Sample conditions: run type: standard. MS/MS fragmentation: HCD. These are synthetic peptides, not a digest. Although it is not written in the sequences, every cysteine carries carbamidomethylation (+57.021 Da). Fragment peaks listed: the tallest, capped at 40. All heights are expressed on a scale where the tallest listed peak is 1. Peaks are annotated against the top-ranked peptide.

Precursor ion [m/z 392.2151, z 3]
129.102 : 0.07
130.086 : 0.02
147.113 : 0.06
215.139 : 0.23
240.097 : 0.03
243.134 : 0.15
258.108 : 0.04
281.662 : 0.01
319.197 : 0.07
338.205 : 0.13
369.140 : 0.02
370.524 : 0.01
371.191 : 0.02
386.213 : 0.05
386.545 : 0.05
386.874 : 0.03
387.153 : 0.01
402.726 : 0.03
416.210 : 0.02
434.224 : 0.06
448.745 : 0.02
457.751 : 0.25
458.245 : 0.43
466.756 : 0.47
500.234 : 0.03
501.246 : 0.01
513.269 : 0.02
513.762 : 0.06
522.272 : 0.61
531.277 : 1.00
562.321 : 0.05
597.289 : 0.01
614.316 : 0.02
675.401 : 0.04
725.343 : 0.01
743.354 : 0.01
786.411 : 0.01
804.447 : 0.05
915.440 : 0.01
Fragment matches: 147.113 -> y1+ +K, 319.197 -> y3+ +TA, 434.224 -> y4+ +D, 562.321 -> y5+ +K, 281.662 -> y5++, 675.401 -> y6+ +L, 338.205 -> y6++, 804.447 -> y7+ +E, 402.726 -> y7++, 466.756 -> y8++ +Q, 531.277 -> y9++ +E, 243.134 -> b2+ +LE, 371.191 -> b3+ +Q, 500.234 -> b4+ +E, 129.102 -> y1-H2O+, 130.086 -> y1-NH3+, 416.210 -> y4-H2O+, 457.751 -> y8-H2O++, 458.245 -> y8-NH3++, 522.272 -> y9-H2O++, 215.139 -> a2+, 386.213 -> precursor-H2O+++, 240.097 -> EQ-H2O internal, 258.108 -> EQ internal, 369.140 -> EQE-H2O internal, 387.153 -> EQE internal, 386.545 -> precursor-H2O+++ 13C
Possible peptides:
* LEQELKDTAK (99%)
Mods: none; Theoretical neutral mass: 1173.6241 Da; Precursor error: -0.5 ppm; Intensity explained: 95%; Bonds covered: 8 of 9; Observed mass: 1173.623 Da